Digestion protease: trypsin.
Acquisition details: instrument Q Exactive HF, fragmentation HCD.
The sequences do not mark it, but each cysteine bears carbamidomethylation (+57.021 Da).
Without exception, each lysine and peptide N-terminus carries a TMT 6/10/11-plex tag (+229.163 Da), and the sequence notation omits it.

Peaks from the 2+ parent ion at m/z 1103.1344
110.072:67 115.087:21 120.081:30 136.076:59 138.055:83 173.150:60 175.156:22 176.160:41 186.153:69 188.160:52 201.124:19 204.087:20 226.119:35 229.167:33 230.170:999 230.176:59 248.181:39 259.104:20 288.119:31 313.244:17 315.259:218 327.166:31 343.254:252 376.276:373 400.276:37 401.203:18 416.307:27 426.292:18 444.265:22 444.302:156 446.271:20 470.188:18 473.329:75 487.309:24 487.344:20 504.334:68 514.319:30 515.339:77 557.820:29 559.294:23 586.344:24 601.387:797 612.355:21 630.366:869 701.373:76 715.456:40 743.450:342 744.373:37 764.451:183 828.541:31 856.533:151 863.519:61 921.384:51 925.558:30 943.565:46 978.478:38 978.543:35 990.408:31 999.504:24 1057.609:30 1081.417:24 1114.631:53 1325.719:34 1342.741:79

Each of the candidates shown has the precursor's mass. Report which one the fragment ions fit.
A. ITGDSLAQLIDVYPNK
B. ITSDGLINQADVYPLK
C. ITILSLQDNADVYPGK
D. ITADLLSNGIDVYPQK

ITADLLSNGIDVYPQK, candidate D.

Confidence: almost certain
Marked peaks: [(376.276, "y1 +K"), (504.334, "y2 +Q"), (601.387, "y3 +P"), (764.451, "y4 +Y"), (863.519, "y5 +V"), (978.543, "y6 +D"), (343.254, "b1 +I"), (444.302, "b2 +T"), (515.339, "b3 +A"), (630.366, "b4 +D"), (743.450, "b5 +L"), (856.533, "b6 +L"), (943.565, "b7 +S"), (1057.609, "b8 +N"), (1114.631, "b9 +G"), (1342.741, "b11 +ID"), (487.309, "y2-NH3"), (426.292, "b2-H2O"), (612.355, "b4-H2O"), (925.558, "b7-H2O"), (1325.719, "b11-NH3"), (315.259, "a1"), (416.307, "a2"), (487.344, "a3"), (715.456, "a5"), (828.541, "a6"), (201.124, "internal LS"), (226.119, "internal PQ"), (259.104, "internal SNG"), (288.119, "internal TAD"), (401.203, "internal TADL"), (136.076, "imm Y"), (230.170, "whole tag")]